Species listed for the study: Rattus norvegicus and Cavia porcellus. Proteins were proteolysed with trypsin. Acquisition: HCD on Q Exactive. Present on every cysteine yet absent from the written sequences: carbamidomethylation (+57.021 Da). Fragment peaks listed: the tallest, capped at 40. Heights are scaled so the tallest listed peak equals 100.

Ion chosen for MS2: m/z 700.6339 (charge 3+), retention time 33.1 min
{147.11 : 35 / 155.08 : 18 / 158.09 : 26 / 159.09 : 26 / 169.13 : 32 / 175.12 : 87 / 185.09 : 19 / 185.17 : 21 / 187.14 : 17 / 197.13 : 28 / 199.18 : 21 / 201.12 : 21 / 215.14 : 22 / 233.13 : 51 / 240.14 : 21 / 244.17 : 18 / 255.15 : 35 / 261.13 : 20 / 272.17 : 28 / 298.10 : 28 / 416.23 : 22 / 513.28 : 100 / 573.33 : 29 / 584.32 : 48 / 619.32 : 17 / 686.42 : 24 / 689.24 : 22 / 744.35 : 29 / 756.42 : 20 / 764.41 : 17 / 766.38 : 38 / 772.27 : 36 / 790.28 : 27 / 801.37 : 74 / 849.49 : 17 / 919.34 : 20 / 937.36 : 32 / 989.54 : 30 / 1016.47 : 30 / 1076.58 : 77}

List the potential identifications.
HCEFDTFFSQGCAPGSPR
Certainty: 99%

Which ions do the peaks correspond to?
PG internal	155.08
y1-NH3	158.09
y1	175.12
SP internal	185.09
y2-NH3	255.15
y2	272.17
b2	298.10
y4	416.23
y5	513.28
y6	584.32
b5	689.24
y7	744.35
b6-H2O	772.27
b6	790.28
y8	801.37
b7-H2O	919.34
b7	937.36
y10	1016.47